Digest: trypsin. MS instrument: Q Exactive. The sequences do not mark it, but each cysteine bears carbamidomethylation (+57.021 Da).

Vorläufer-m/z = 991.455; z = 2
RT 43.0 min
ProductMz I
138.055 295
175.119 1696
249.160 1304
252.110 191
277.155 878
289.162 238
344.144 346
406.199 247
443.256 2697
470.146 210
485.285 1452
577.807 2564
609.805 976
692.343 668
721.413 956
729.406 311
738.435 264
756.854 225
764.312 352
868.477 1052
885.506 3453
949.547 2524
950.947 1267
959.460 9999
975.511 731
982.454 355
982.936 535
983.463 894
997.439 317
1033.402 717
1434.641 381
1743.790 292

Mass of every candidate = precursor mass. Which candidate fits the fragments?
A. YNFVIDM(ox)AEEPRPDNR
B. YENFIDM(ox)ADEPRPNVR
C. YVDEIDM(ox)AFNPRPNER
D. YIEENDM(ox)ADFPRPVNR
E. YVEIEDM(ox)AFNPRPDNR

D
How many b and y ions match? 2 for A, 3 for B, 1 for C, 9 for D and 2 for E.

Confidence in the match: 99%
Ions assigned: 175.119 -> y1+ | 249.160 -> a2+ | 277.155 -> b2+ | 289.162 -> y2+ | 406.199 -> b3+ | 485.285 -> y4+ | 577.807 -> y10-CH4SO++ | 609.805 -> y10++ | 721.413 -> y6-NH3+ | 738.435 -> y6+ | 764.312 -> b6+ | 868.477 -> y7-NH3+ | 885.506 -> y7+ | 959.460 -> p-CH4SO++ | 982.454 -> p-H2O++ | 982.936 -> p-NH3++ | 1743.790 -> b15-CH4SO+